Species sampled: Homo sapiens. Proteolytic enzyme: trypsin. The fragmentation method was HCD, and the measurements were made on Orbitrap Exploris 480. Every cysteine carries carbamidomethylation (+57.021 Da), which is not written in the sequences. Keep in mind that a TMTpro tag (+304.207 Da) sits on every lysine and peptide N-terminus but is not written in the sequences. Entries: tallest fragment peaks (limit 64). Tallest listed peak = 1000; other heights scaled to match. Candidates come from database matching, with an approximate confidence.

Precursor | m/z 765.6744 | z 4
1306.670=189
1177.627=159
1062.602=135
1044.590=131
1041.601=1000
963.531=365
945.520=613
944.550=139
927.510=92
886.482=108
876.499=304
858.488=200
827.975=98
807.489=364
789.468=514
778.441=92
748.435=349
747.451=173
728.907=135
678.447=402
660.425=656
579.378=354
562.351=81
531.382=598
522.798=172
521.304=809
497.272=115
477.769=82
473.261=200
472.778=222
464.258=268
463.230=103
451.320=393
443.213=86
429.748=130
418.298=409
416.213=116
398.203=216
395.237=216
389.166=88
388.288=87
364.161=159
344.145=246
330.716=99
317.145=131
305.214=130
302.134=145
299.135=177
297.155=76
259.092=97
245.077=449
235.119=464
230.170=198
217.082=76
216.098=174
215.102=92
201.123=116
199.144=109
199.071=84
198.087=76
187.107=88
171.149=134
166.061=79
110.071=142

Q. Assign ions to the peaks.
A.
* 451.32 = y1 +K
* 579.38 = y2 +Q
* 678.45 = y3 +V
* 807.49 = y4 +E
* 944.55 = y5 +H
* 472.78 = y5^2
* 1041.60 = y6 +P
* 521.30 = y6^2
* 728.91 = y10^2
* 778.44 = y11^2 +V
* 827.98 = y12^2 +V
* 418.30 = b1 +L
* 531.38 = b2 +I
* 660.43 = b3 +E
* 789.47 = b4 +E
* 876.50 = b5 +S
* 963.53 = b6 +S
* 1062.60 = b7 +V
* 1177.63 = b8 +D
* 1306.67 = b9 +E
* 562.35 = y2-NH3
* 858.49 = b5-H2O
* 945.52 = b6-H2O
* 1044.59 = b7-H2O
* 171.15 = internal VV-CO
* 187.11 = internal SV
* 198.09 = internal TN-H2O
* 199.07 = internal ES-H2O
* 199.14 = internal VV
* 201.12 = internal VT
* 215.10 = internal VD
* 216.10 = internal TN
* 217.08 = internal ES
* 235.12 = internal PH
* 245.08 = internal DE
* 259.09 = internal EE
* 299.14 = internal TNT-H2O
* 302.13 = internal SVD
* 317.15 = internal TNT
* 344.15 = internal VDE
* 364.16 = internal PHE
* 389.17 = internal SSVD
* 416.21 = internal VTNT
* 443.21 = internal VDEV
* 463.23 = internal VPHE
* 110.07 = imm H
* 305.21 = intact tag

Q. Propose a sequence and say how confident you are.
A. LIEESSVDEVVVTNTVPHEVQK
Reliability: 99%
Other candidates: none in contention